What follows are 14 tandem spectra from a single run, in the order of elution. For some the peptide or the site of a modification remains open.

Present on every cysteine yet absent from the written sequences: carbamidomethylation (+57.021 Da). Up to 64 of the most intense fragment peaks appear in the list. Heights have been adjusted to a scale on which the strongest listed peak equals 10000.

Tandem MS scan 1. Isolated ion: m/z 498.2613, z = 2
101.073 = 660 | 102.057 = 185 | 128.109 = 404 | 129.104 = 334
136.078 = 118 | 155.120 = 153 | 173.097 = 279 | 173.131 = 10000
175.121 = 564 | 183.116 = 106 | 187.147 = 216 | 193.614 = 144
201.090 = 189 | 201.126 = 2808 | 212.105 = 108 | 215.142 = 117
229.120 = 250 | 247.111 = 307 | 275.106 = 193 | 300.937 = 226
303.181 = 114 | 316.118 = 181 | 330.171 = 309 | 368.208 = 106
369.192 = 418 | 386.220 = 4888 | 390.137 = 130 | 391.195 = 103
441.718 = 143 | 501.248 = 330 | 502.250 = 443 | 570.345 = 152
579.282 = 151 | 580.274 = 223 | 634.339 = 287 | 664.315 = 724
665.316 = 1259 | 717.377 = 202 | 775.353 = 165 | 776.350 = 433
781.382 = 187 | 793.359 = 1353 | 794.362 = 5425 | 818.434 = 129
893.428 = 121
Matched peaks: 175.121 -> y1, 303.181 -> y2, 634.339 -> y5, 781.382 -> y6, 391.195 -> y6++, 441.718 -> y7++, 215.142 -> b2, 570.345 -> y5-CH4SO, 717.377 -> y6-CH4SO, 818.434 -> y7-CH4SO, 187.147 -> a2, 101.073 -> Imm-Q
Candidates, best first:
1. ITM[+15.9949]AM[+15.9949]IQR (fairly confident)
Elemental formula: C40H74N12O13S2; Error: +14.1 ppm; Intensity explained: 8%; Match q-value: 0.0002; Source protein: Protein translocase subunit SecA (secA, A0AAW9JZ44); Residues the ladder does not order: A4-I6
Likely also present: TVEYDPNR [z=2] - 201.126 -> b2, 330.171 -> b3, 386.220 -> y3, 501.248 -> y4, 664.315 -> y5, 793.359 -> y6

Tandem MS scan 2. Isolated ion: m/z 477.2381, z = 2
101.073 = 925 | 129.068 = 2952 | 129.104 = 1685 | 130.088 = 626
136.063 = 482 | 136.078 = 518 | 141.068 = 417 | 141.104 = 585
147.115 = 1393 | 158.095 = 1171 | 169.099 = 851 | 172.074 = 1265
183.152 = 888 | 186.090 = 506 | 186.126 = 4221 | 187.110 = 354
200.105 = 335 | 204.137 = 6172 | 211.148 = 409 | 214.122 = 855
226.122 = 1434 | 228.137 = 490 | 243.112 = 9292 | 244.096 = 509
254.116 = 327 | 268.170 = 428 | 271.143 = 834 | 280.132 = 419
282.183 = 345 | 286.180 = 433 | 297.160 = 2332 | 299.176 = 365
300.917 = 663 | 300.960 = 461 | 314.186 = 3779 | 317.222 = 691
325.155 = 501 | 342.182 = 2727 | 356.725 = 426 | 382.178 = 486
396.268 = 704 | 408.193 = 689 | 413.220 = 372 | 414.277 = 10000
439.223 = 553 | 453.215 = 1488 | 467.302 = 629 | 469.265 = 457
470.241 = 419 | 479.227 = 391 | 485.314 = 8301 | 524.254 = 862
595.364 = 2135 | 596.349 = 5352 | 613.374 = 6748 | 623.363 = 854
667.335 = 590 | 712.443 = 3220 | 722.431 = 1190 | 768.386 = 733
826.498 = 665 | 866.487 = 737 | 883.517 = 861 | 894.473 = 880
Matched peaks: 147.115 -> y1, 439.223 -> y3, 667.335 -> y5, 768.386 -> y6, 186.090 -> b2, 129.104 -> y1-H2O, 130.088 -> y1-NH3, 158.095 -> a2, 136.078 -> Imm-Y
Candidates, best first:
1. NATDIYEK (fairly confident)
Elemental formula: C41H64N10O16; Error: +12.0 ppm; Intensity explained: 8%; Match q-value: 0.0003; Residues the ladder does not order: N1-A2, D4-I5, Y6-E7
Likely also present: AGNVQAPIGK [z=2] - 129.068 -> b2, 204.137 -> y2, 243.112 -> b3, 317.222 -> y3, 342.182 -> b4, 414.277 -> y4, 470.241 -> b5, 485.314 -> y5, 613.374 -> y6, 712.443 -> y7

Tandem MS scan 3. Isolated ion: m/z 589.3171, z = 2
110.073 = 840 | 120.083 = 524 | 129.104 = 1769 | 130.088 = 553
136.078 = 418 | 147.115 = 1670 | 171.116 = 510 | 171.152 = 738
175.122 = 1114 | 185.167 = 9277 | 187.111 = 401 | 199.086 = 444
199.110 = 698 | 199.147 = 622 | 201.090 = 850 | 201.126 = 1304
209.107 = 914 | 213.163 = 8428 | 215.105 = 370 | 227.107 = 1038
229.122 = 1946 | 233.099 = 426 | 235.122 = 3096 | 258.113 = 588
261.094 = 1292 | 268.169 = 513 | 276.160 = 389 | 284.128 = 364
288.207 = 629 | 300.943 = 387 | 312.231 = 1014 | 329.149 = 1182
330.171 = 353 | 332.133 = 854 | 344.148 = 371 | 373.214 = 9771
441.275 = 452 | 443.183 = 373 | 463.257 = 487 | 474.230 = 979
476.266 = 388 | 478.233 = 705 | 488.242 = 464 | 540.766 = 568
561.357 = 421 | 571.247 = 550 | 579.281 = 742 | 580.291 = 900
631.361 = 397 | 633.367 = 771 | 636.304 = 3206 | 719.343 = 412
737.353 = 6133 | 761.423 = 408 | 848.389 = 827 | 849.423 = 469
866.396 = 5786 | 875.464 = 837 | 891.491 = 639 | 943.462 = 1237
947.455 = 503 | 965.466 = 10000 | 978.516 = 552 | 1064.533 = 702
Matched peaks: 175.122 -> y1, 478.233 -> y4, 579.281 -> y5, 636.304 -> y6, 737.353 -> y7, 866.396 -> y8, 965.466 -> y9, 1064.533 -> y10, 213.163 -> b2, 312.231 -> b3, 441.275 -> b4, 719.343 -> y7-H2O, 848.389 -> y8-H2O, 947.455 -> y9-H2O, 474.230 -> y9-H2O++, 185.167 -> a2, 171.152 -> internal VV-CO, 199.147 -> internal VV, 201.126 -> internal VE-CO, 229.122 -> internal VE, 330.171 -> internal VET
Candidates, best first:
1. IVVETGTSSER (confident)
Elemental formula: C48H84N14O20; Error: +17.8 ppm; Intensity explained: 58%; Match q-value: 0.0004; Source protein: ABC transporter substrate-binding protein (RAK27_12835, A0AAW9K7Y4); Residues the ladder does not order: S8-E10

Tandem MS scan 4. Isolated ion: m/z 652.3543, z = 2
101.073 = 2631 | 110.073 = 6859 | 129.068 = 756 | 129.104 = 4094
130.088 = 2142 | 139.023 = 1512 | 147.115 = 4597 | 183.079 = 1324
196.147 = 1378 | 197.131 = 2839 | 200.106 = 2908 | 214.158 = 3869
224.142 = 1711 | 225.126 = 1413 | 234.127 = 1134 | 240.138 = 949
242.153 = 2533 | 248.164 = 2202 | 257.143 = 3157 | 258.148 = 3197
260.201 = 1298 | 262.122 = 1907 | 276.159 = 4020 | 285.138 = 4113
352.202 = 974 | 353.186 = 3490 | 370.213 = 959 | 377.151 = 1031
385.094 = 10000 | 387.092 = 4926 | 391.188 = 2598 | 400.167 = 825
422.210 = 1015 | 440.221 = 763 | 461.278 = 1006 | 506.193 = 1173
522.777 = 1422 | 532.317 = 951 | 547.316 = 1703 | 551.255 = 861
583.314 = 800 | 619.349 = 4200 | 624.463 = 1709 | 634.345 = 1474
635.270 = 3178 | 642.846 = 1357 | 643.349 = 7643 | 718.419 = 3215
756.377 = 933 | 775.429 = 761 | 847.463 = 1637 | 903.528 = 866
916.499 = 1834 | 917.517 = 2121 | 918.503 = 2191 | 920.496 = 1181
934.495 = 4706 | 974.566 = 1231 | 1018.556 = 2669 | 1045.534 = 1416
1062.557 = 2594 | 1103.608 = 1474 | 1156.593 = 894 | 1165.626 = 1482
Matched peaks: 147.115 -> y1, 248.164 -> y2, 461.278 -> y4, 532.317 -> y5, 619.349 -> y6, 718.419 -> y7, 847.463 -> y8, 934.495 -> y9, 1062.557 -> y10, 242.153 -> b2, 370.213 -> b3, 129.104 -> y1-H2O, 130.088 -> y1-NH3, 1045.534 -> y10-NH3, 522.777 -> y10-H2O++, 224.142 -> b2-H2O, 225.126 -> b2-NH3, 352.202 -> b3-H2O, 353.186 -> b3-NH3, 440.221 -> b4-NH3, 101.073 -> a1, 214.158 -> a2, 643.349 -> precursor-H2O++, 240.138 -> internal VSA-H2O, 258.148 -> internal VSA
Candidates, best first:
1. QLQSEVSANVTK (confident)
Elemental formula: C54H94N16O21; Error: +12.3 ppm; Intensity explained: 44%; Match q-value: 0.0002; Source protein: YhgE/Pip domain-containing protein (RAK27_01965, A0AAW9K0X0); Residues the ladder does not order: Q1-L2, N9-V10

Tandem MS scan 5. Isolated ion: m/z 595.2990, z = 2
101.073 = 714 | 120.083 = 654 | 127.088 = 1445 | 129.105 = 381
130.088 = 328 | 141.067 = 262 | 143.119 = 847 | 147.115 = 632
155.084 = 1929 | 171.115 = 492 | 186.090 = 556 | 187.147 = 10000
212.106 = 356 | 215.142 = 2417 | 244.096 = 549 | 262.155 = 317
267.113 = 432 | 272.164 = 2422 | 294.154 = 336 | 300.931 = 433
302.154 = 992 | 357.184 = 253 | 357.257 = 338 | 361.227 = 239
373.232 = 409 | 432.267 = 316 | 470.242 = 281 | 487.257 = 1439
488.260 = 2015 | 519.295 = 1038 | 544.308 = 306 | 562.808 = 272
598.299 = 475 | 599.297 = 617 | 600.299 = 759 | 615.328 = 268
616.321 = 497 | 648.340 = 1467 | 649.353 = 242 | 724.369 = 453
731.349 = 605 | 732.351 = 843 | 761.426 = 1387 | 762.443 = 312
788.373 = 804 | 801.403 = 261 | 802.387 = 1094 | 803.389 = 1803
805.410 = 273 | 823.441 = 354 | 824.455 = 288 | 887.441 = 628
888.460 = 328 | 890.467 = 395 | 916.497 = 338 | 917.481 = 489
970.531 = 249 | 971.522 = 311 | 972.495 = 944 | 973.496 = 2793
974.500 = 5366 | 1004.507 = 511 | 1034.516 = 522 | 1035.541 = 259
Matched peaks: 262.155 -> y2, 361.227 -> y3, 432.267 -> y4, 519.295 -> y5, 648.340 -> y6, 761.426 -> y7, 890.467 -> y8, 1004.507 -> y9, 186.090 -> b2
Candidates, best first:
1. ANNELESAVSR (fairly confident)
Elemental formula: C47H80N16O20; Error: +8.4 ppm; Intensity explained: 10%; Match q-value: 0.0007; Source protein: LemA family protein (RAK27_04945, A0AAW9JR53); Residues the ladder does not order: A1-N2, S10-R11

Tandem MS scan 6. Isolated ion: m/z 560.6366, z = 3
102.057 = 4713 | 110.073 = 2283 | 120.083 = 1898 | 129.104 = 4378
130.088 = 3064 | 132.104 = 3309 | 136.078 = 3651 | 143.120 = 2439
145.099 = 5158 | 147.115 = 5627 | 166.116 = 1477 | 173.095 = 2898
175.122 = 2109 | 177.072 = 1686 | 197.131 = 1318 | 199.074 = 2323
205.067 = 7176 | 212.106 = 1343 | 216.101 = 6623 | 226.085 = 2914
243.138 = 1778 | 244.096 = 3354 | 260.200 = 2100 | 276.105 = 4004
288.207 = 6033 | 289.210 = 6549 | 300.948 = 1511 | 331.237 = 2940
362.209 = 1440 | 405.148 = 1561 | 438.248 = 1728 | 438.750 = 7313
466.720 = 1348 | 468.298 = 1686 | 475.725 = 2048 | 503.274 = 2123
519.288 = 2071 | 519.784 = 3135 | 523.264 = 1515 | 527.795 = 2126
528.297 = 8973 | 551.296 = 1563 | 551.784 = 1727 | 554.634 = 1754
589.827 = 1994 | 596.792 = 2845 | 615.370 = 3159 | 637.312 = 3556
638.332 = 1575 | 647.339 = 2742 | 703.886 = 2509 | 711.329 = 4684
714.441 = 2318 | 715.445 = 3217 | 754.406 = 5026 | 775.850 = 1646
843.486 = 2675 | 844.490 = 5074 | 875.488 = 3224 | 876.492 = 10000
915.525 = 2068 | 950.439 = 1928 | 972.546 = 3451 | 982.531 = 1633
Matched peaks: 175.122 -> y1, 166.116 -> y2++, 589.827 -> y9++, 647.339 -> y10++, 703.886 -> y11++, 754.406 -> y12++, 503.274 -> y12+++, 173.095 -> b2, 638.332 -> y10-H2O++, 145.099 -> a2, 554.634 -> precursor-H2O+++, 120.083 -> Imm-F
Candidates, best first:
1. TATLDKFQLTDDRR (fairly confident)
Elemental formula: C71H118N22O25; Error: +14.3 ppm; Intensity explained: 15%; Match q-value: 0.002; Source protein: Primosomal protein DnaI (dnaI, A0AAW9JTC8); Residues the ladder does not order: T1-A2, K6-D12
Likely also present: M[+15.9949]GAEVFHALK [z=2] - 147.115 -> y1, 205.067 -> b2, 260.200 -> y2, 276.105 -> b3, 331.237 -> y3, 405.148 -> b4, 468.298 -> y4, 615.370 -> y5, 714.441 -> y6, 843.486 -> y7

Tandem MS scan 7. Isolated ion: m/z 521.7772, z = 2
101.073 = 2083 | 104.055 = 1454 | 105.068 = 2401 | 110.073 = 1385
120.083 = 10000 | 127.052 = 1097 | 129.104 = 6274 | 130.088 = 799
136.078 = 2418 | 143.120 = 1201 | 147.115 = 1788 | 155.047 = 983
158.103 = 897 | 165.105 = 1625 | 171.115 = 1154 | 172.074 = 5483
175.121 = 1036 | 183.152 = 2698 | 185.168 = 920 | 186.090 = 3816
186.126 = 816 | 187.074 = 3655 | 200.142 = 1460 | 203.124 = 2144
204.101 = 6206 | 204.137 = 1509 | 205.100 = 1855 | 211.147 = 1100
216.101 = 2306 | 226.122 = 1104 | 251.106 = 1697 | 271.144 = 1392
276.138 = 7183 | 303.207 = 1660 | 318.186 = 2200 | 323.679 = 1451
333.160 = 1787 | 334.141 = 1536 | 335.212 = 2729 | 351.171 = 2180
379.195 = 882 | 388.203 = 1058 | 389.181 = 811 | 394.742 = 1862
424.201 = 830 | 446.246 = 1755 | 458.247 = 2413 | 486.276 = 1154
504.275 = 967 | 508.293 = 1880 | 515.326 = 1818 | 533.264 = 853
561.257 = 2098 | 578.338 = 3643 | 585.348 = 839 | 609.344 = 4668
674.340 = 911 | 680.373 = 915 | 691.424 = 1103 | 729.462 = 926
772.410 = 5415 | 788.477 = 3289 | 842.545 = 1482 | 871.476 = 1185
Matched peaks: 175.121 -> y1, 508.293 -> y4, 609.344 -> y5, 772.410 -> y6, 871.476 -> y7, 172.074 -> b2, 271.144 -> b3, 155.047 -> b2-NH3, 136.078 -> Imm-Y
Candidates, best first:
1. GNVYTGLYR (confident)
Elemental formula: C47H71N13O14; Error: +14.9 ppm; Intensity explained: 18%; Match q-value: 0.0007; Source protein: tRNA (Adenosine(37)-N6)-threonylcarbamoyltransferase complex dimerization subunit type 1 TsaB (tsaB, A0AAW9K3N9); Residues the ladder does not order: G1-N2, G6-Y8

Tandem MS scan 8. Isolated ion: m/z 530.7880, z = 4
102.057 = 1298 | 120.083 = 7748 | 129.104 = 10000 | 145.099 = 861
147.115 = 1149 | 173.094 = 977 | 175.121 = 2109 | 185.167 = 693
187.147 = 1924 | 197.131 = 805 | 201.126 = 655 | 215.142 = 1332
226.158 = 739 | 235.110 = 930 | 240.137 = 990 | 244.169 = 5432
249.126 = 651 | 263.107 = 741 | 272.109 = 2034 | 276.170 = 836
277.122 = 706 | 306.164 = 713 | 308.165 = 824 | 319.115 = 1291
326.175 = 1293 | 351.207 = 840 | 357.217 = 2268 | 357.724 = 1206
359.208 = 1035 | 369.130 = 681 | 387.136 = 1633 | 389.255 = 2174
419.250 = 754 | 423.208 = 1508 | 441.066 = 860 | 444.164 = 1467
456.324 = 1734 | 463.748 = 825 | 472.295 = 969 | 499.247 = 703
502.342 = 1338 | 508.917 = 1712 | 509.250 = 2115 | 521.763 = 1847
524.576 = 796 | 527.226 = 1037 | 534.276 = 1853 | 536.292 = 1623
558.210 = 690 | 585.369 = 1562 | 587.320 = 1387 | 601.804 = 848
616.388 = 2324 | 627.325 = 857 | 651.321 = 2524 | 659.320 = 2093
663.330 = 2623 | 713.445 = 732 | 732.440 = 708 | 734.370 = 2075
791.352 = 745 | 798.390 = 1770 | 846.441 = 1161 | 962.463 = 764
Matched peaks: 147.115 -> y1, 244.169 -> y2, 456.324 -> y4, 585.369 -> y5, 732.440 -> y6, 129.104 -> y1-H2O, 226.158 -> y2-H2O, 102.057 -> Imm-E, 120.083 -> Imm-F
Candidates, best first:
1. LKEINKMEEDGTFEVLPK (fairly confident)
Elemental formula: C94H154N22O31S; Error: +16.9 ppm; Intensity explained: 30%; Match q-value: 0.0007; Source protein: Small ribosomal subunit protein uS2 (rpsB, A0AAW9K438); Residues the ladder does not order: L1-T12, V15-L16

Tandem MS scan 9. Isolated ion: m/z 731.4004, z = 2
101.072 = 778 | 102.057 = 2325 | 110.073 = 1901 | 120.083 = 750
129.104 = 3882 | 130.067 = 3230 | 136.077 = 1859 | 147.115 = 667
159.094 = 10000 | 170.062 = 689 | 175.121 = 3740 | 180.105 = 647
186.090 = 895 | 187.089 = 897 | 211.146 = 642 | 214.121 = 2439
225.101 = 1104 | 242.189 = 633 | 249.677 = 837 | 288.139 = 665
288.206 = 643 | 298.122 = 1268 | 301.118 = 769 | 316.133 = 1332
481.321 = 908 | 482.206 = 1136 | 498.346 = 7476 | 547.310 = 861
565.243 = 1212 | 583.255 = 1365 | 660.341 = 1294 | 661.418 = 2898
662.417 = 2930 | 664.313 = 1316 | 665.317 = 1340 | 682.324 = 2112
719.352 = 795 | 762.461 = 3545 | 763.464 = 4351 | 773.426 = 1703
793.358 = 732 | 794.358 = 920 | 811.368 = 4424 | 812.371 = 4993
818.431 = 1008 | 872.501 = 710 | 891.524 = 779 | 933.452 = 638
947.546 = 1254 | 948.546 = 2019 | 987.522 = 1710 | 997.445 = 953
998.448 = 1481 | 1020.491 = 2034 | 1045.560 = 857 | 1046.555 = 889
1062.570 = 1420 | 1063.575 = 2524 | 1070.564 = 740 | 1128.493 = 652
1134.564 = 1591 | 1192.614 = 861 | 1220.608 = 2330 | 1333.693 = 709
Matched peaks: 175.121 -> y1, 547.310 -> y4, 818.431 -> y7, 933.452 -> y8, 1020.491 -> y9, 1220.608 -> y11, 1333.693 -> y12, 242.189 -> b2, 101.072 -> Imm-Q
Candidates, best first:
1. KLSISDVGDMIQR (fairly confident)
Elemental formula: C61H108N18O21S; Error: +14.0 ppm; Intensity explained: 11%; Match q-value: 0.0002; Residues the ladder does not order: S3-I4, V7-D9, M10-Q12
Likely also present: HSQETVEWEDGQTYPLIR [z=3] - 225.101 -> b2, 288.206 -> y2, 482.206 -> b4, 498.346 -> y4, 583.255 -> b5, 682.324 -> b6, 762.461 -> y6, 811.368 -> b7, 947.546 -> y8, 997.445 -> b8, 1062.570 -> y9

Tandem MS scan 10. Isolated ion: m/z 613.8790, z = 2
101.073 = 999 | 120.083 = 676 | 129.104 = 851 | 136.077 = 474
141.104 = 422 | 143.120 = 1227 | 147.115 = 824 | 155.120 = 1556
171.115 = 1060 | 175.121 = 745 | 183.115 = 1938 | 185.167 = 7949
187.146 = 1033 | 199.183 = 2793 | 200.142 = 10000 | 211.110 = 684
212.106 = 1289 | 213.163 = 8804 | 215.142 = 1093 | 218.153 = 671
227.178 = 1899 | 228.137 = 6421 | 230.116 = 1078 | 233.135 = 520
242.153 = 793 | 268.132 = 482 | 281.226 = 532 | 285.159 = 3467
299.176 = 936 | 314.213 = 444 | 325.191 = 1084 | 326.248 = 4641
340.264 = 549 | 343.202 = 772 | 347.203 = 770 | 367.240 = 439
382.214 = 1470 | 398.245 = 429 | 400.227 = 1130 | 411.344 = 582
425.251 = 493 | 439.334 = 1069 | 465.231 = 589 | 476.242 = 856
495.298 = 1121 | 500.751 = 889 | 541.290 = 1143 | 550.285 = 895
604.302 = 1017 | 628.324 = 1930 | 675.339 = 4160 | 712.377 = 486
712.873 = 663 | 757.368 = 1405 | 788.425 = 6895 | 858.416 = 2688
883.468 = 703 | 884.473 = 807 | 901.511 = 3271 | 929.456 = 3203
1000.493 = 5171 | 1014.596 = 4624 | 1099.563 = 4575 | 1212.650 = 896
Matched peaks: 147.115 -> y1, 218.153 -> y2, 476.242 -> y4, 604.302 -> y5, 675.339 -> y6, 788.425 -> y7, 901.511 -> y8, 1014.596 -> y9, 213.163 -> b2, 326.248 -> b3, 439.334 -> b4, 129.104 -> y1-H2O, 200.142 -> y2-H2O, 185.167 -> a2, 340.264 -> internal LIL, 101.073 -> Imm-Q
Candidates, best first:
1. LVLILAQEEAK (confident)
Elemental formula: C56H99N13O17; Error: +12.4 ppm; Intensity explained: 46%; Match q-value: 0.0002; Source protein: ATP-dependent Clp protease ATP-binding subunit (RAK27_12115, A0AAW9JXQ5); Residues the ladder does not order: L1-V2
Likely also present: NLGIQTIVAATESGHTAR [z=3] - 175.121 -> y1, 228.137 -> b2, 285.159 -> b3, 398.245 -> b4, 541.290 -> y5, 628.324 -> y6, 757.368 -> y7, 858.416 -> y8, 929.456 -> y9, 1000.493 -> y10, 1099.563 -> y11, 1212.650 -> y12

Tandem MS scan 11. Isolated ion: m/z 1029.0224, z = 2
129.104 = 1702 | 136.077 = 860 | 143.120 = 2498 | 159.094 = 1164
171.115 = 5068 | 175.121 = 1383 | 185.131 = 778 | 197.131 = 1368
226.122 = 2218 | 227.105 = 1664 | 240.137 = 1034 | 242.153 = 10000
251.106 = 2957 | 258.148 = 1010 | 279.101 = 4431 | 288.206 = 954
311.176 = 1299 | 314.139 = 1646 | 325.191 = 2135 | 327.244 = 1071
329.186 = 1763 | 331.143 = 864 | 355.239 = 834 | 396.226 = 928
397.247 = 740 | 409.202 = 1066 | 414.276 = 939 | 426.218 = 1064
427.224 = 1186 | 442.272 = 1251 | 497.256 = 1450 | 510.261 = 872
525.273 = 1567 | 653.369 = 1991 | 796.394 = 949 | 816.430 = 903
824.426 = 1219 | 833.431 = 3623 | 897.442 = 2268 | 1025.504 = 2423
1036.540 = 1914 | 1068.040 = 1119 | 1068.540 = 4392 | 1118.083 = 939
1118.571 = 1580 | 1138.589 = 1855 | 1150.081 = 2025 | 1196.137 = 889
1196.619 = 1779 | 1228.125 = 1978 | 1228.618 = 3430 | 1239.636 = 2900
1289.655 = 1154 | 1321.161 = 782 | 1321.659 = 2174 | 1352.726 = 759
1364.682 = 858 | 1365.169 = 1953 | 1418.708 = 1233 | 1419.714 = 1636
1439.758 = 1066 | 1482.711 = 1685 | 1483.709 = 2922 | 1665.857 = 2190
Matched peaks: 175.121 -> y1, 288.206 -> y2, 796.394 -> y6, 897.442 -> y7, 1025.504 -> y8, 1138.589 -> y9, 1239.636 -> y10, 1352.726 -> y11, 1439.758 -> y12, 1665.857 -> y14, 833.431 -> y14++, 279.101 -> b2, 824.426 -> y14-H2O++, 251.106 -> a2, 314.139 -> internal PES, 427.224 -> internal LPES, 136.077 -> Imm-Y
Candidates, best first:
1. DYLPESLTLQTTYDEIR (confident)
Elemental formula: C91H141N21O33; Error: +14.7 ppm; Intensity explained: 28%; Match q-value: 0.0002; Source protein: YceG family protein (RAK27_13150, A0AAW9JY96); Residues the ladder does not order: D1-Y2, P4-E5, T12-E15
Likely also present: GLALSWGVYPQVAEKPVSTDDM[+15.9949]FNLATR [z=3] - 171.115 -> b2, 242.153 -> b3, 355.239 -> b4, 442.272 -> b5, 1482.711 -> y13

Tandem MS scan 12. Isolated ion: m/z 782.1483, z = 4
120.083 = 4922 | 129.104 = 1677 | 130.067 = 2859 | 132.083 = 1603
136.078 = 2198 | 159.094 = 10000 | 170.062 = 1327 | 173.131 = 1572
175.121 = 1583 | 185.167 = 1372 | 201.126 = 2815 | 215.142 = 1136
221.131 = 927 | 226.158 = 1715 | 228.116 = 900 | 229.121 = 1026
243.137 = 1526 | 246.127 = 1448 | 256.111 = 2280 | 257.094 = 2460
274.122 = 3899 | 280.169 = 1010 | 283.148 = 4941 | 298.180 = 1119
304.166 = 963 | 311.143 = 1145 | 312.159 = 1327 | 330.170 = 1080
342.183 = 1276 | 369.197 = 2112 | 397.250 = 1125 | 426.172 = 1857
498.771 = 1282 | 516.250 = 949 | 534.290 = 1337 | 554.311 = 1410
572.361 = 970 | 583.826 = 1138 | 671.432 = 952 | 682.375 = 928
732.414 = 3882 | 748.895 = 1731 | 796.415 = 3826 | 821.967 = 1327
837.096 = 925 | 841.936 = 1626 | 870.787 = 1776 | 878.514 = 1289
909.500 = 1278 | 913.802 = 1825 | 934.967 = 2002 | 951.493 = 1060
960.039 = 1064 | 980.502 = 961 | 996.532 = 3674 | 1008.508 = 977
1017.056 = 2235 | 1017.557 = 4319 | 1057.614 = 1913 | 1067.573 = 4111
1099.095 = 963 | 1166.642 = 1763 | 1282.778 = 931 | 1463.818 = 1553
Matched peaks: 175.121 -> y1, 304.166 -> y2, 554.311 -> y4, 682.375 -> y5, 796.415 -> y6, 909.500 -> y7, 996.532 -> y8, 498.771 -> y8++, 1067.573 -> y9, 534.290 -> y9++, 1166.642 -> y10, 583.826 -> y10++, 1463.818 -> y13, 732.414 -> y13++, 837.096 -> y23+++, 870.787 -> y24+++, 913.802 -> y25+++, 951.493 -> y26+++, 980.502 -> y27+++, 274.122 -> b2, 516.250 -> b4, 256.111 -> b2-H2O, 369.197 -> b3-H2O, 246.127 -> a2, 173.131 -> internal SI-CO, 201.126 -> internal SI, 215.142 -> internal IE-CO, 243.137 -> internal IE, 280.169 -> internal PSI-H2O, 298.180 -> internal PSI, 312.159 -> internal SIE-H2O, 330.170 -> internal SIE, 397.250 -> internal IVPS, 159.094 -> Imm-W
Candidates, best first:
1. WSIETDSDDEGSKIVPSIVASINQHLER (confident)
Elemental formula: C134H213N37O49; Error: +10.5 ppm; Intensity explained: 56%; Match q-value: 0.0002; Source protein: Glucokinase (RAK27_06255, A0AAW9JSJ6); Residues the ladder does not order: D6-V15, P16-I18, H25-L26

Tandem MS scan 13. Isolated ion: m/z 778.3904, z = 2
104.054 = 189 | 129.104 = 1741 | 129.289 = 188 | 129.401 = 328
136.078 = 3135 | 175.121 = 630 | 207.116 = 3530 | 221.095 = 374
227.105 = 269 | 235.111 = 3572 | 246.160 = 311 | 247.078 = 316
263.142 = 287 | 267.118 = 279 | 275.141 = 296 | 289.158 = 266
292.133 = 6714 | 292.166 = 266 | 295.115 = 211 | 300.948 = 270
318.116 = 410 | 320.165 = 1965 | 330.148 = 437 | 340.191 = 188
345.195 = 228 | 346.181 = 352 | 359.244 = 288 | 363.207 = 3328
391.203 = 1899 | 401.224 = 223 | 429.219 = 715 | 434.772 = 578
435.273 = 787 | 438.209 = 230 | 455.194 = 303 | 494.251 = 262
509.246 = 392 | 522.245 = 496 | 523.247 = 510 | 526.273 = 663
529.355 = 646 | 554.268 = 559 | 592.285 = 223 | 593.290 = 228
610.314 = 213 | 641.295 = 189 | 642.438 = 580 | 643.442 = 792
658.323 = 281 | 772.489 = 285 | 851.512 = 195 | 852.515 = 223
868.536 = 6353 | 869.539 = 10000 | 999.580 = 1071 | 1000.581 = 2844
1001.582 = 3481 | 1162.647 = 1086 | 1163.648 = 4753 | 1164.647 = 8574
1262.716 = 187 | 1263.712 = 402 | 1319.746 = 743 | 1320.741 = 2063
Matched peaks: 247.078 -> b2, 318.116 -> b3, 129.104 -> y1-H2O, 104.054 -> Imm-M
Candidates, best first:
1. MDAATAEMVFSAIAK (tentative)

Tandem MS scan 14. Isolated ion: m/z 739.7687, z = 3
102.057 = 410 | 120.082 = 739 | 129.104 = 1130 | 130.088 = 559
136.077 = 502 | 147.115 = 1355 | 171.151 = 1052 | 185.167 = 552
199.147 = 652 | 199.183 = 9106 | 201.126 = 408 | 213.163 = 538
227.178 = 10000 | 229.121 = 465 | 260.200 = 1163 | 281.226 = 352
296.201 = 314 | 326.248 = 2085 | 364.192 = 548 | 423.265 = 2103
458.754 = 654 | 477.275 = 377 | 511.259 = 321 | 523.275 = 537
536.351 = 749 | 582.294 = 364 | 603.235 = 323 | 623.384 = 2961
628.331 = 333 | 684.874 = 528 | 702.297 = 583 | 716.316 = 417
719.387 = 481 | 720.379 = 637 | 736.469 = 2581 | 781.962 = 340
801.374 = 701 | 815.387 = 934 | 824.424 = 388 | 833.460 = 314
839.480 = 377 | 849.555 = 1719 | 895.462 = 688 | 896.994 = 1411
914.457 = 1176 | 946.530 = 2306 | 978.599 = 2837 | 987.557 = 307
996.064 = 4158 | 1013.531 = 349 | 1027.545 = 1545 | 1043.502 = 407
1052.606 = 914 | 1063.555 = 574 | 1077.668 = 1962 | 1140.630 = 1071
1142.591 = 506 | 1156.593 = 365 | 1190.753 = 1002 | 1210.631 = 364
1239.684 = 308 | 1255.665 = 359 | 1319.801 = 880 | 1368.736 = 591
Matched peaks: 147.115 -> y1, 260.200 -> y2, 423.265 -> y3, 536.351 -> y4, 623.384 -> y5, 736.469 -> y6, 849.555 -> y7, 978.599 -> y8, 1077.668 -> y9, 1190.753 -> y10, 1319.801 -> y11, 781.962 -> y13++, 839.480 -> y14++, 896.994 -> y15++, 946.530 -> y16++, 996.064 -> y17++, 1052.606 -> y18++, 227.178 -> b2, 326.248 -> b3, 1027.545 -> b9, 1140.630 -> b10, 1368.736 -> b12, 684.874 -> b12++, 129.104 -> y1-H2O, 130.088 -> y1-NH3, 987.557 -> y17-NH3++, 199.183 -> a2, 171.151 -> internal VV-CO, 185.167 -> internal LV-CO, 199.147 -> internal VV, 201.126 -> internal LS, 213.163 -> internal LV, 229.121 -> internal VE, 364.192 -> internal SIY, 477.275 -> internal LSIY, 102.057 -> Imm-E, 136.077 -> Imm-Y
Candidates, best first:
1. ILVVDDDKEIVELLSIYIK (confident)
Elemental formula: C103H173N21O32; Error: +12.9 ppm; Intensity explained: 82%; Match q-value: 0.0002; Residues the ladder does not order: D7-K8

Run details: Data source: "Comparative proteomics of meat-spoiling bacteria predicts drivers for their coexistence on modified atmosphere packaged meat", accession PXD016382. Recorded for this sample: material: bacterial cells; medium: meat simulation medium; time: exponential growth phase. Peptides were produced with trypsin as the protease. The mass spectrometer used was Q Exactive HF-X, with HCD as the fragmentation method.